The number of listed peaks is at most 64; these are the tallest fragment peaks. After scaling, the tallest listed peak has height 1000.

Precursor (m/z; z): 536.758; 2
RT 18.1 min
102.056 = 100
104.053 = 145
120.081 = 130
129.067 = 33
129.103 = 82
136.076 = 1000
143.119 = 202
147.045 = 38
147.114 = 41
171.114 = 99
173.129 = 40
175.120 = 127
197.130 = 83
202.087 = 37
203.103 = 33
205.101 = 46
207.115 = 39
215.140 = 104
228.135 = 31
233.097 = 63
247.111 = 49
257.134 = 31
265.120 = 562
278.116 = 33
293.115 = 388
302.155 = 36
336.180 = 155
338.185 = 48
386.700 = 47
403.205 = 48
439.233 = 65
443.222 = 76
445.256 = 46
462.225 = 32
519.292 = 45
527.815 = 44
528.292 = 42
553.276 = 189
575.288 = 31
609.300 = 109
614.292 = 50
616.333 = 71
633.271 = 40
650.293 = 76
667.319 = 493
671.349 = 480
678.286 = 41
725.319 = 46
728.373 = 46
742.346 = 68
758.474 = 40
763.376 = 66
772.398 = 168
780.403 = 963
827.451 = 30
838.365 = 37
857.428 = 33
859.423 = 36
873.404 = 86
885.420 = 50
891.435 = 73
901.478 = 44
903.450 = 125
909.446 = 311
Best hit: YELNNTYR (0.99)
Matched intensity: 56%
Protein match: CTP synthase (pyrG, A0A1M6KBS1)
Precursor neutral mass: 1071.501 Da
Stretches of unproven order: none
Fragment annotation: 175.120 y1; 338.185 y2; 439.233 y3; 553.276 y4; 667.319 y5; 780.403 y6; 909.446 y7; 293.115 b2; 650.293 y5-NH3; 763.376 y6-NH3; 891.435 y7-H2O; 265.120 a2; 228.135 internal LN; 102.056 imm. E; 136.076 imm. Y
Likely also present: GLMTPEQAAR, charge 2, m/z 537.28; its peaks: 171.114 b2; 302.155 b3; 403.205 b4; 445.256 y4; 671.349 y6; 772.398 y7

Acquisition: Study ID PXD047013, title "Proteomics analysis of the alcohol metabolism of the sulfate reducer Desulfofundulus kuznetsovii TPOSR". Source species: Desulfofundulus sp. TPOSR. Recorded for this sample: strain: TPOSR (DSM 110707); genome: GCF_011393055.1; material: cells; treatment: lactate (20 mM) as electron donor; time: mid-exponential phase. Proteins were proteolysed with trypsin. How were the spectra acquired? On Orbitrap Exploris 480, using HCD.